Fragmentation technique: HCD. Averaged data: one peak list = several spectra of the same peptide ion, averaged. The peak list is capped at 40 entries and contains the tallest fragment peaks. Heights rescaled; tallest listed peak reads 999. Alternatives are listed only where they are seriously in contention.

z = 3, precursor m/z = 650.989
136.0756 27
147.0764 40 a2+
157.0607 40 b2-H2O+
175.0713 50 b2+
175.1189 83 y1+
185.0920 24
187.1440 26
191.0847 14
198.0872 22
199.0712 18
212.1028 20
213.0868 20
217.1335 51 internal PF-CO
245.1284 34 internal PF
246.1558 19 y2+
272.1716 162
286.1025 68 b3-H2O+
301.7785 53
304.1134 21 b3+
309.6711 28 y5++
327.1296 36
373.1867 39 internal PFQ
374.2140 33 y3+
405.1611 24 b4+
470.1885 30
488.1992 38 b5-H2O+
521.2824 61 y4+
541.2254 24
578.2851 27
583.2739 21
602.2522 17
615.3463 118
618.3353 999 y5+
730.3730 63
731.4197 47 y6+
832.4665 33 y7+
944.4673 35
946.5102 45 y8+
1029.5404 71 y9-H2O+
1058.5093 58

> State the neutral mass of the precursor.
A neutral mass of 1949.945 Da follows from (m/z − 1.00728) × 3.

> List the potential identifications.
SSETTLNNGTNTIPFQAR (prob. 99%)

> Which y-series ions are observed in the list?
y1, y2, y3, y4, y5, y6, y7 and y8.

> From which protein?
Type-1 fimbrial protein, A chain (fimA, P04128), residues 142 to 159.